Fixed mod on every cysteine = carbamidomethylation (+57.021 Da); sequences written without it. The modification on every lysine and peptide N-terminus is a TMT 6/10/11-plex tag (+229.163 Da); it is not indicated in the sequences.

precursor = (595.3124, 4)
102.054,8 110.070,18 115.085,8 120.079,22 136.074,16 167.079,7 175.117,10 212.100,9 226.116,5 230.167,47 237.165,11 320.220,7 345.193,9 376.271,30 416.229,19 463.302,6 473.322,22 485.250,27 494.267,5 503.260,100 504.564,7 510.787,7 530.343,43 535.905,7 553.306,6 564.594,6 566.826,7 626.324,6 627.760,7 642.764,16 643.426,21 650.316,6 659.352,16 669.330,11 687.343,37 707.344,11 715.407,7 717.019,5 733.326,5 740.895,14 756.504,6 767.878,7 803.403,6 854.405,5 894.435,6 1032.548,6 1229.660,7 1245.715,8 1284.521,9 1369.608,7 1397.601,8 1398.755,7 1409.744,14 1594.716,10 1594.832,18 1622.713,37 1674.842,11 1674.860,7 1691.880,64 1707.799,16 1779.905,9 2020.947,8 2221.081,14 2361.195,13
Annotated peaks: none
Matches: none found
Precursor neutral mass: 2377.220 Da

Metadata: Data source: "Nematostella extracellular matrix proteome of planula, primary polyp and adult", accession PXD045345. The specimen is from Nematostella vectensis. enzyme=trypsin. The mass spectrometer was Q Exactive.